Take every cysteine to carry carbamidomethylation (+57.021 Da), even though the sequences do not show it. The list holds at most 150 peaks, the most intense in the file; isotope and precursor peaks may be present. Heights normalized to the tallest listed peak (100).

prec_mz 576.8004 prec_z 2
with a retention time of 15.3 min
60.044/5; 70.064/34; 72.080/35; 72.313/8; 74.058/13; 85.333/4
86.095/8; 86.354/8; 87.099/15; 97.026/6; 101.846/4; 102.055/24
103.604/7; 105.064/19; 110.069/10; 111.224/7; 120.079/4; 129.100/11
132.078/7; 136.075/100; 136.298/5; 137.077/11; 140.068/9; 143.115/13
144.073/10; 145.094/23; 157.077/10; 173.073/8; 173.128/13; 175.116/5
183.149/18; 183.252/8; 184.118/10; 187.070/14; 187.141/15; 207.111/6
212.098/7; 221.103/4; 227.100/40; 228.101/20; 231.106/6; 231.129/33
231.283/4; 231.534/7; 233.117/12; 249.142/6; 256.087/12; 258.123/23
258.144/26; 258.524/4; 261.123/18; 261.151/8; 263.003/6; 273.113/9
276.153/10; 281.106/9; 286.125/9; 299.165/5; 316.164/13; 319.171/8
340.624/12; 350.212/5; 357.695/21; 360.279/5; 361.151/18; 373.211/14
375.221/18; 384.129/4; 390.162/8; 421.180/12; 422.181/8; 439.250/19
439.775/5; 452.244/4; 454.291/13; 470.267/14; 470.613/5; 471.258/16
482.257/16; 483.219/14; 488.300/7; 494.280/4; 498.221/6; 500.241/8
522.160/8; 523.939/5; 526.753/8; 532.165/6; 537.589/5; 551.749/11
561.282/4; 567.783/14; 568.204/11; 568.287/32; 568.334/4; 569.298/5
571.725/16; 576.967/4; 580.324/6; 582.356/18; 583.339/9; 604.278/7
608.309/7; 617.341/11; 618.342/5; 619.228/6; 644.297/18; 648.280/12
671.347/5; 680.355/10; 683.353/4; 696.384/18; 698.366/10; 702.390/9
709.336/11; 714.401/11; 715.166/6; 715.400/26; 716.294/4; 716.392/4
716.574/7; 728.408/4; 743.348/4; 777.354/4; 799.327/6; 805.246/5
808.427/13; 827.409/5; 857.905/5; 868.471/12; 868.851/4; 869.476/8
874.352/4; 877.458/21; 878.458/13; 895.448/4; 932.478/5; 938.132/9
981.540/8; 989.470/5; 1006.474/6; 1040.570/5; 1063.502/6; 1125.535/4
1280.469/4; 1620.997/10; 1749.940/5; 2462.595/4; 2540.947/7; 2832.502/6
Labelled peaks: 276.153: y2, 375.221: y3, 488.300: y4, 617.341: y5, 714.401: y6, 357.695: y6^2, 877.458: b7, 1006.474: b8, 129.100: y1-H2O, 258.144: y2-H2O, 696.384: y6-H2O, 258.123: b2-H2O, 421.180: b3-H2O, 989.470: b8-NH3, 567.783: parent-H2O^2, 568.287: parent-NH3^2, 390.162: int YPE, 439.250: int PELV, 70.064: P immonium, 72.080: V immonium, 86.095: L/I immonium, 102.055: E immonium, 120.079: F immonium, 136.075: Y immonium, 137.077: Y immonium+i, 618.342: y5+i, 878.458: b7+i
Leading candidate: QFYPELVEK
Confidence: 90%
Could also be: -
Modified residues: none
Chemical formula: C55H81N11O16
Calculated mass: 1151.5863 Da
Precursor mass error: -0.0 ppm
Intensity explained: 31%
Neutral mass: 1151.586 Da
Residues the ladder does not order: Q1-Y3

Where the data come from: Protease: trypsin. Instrument: 6540 Q-TOF LC/MS.